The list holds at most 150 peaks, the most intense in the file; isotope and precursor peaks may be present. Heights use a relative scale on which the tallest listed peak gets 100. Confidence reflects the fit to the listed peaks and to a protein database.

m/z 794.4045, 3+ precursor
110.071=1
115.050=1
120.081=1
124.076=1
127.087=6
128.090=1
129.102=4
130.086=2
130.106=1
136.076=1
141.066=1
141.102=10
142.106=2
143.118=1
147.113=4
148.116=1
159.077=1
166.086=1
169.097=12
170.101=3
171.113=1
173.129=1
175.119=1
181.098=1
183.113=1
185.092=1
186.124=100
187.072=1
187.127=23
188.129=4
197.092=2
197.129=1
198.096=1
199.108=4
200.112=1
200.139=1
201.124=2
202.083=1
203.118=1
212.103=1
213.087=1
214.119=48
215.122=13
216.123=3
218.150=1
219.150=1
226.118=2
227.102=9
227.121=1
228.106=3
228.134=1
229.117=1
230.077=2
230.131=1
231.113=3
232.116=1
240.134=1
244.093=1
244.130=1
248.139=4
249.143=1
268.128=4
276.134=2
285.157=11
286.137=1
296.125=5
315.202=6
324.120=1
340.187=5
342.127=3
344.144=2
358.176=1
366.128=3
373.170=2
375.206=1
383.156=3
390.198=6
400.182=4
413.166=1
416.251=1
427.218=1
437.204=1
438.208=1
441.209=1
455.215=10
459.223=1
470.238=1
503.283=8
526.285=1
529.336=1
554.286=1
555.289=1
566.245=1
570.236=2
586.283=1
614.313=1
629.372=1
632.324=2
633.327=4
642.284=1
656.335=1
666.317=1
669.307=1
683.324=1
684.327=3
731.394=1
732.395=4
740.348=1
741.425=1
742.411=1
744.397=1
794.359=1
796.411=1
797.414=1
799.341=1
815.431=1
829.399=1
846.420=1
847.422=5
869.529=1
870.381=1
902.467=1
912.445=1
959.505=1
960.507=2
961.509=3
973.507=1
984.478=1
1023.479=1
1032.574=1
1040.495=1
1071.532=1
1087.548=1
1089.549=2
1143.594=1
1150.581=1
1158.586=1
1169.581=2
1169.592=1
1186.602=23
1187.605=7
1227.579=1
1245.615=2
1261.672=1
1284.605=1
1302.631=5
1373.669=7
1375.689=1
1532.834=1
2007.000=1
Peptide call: QFVTGNSDGTLTQYKPDLTPAK (90%)
PTMs: none; Elemental formula: C105H165N27O36; Calculated mass: 2380.1911 Da; Precursor mass error: +0.3 ppm; Explained intensity: 8%; Bonds covered: 11 of 21; Measured neutral mass: 2380.192 Da
Fragment assignments: 147.113 [y1 +K] | 218.150 [y2 +A] | 315.202 [y3 +P] | 416.251 [y4 +T] | 529.336 [y5 +L] | 741.425 [y7 +PD] | 1032.574 [y9 +YK] | 1261.672 [y11 +TQ] | 1532.834 [y14 +GTL] | 2007.000 [y19] | 276.134 [b2 +QF] | 375.206 [b3 +V] | 129.102 [y1-H2O] | 130.086 [y1-NH3] | 200.139 [y2-H2O] | 201.124 [y2-NH3] | 1143.594 [y10-NH3] | 815.431 [y15-H2O²⁺] | 358.176 [b3-NH3] | 459.223 [b4-NH3] | 248.139 [a2] | 120.081 [Imm-F] | 136.076 [Imm-Y] | 130.106 [y1-H2O iso1] | 148.116 [y1 iso1] | 249.143 [a2 iso1]

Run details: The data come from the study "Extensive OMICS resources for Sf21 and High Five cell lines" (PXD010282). Organisms in this study: Spodoptera frugiperda and Trichoplusia ni. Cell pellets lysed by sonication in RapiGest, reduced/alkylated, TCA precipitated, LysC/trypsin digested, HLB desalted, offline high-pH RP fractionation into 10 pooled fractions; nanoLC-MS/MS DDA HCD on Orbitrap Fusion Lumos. Sample conditions: strain: Sf21; material: cells; extract: tryptic peptides, high pH reversed-phase prefractionated; method: MaxQuant Andromeda peak list, HCD FTMS. Proteins were proteolysed with trypsin. Charge deconvolution was applied to those fragments whose charge was readable.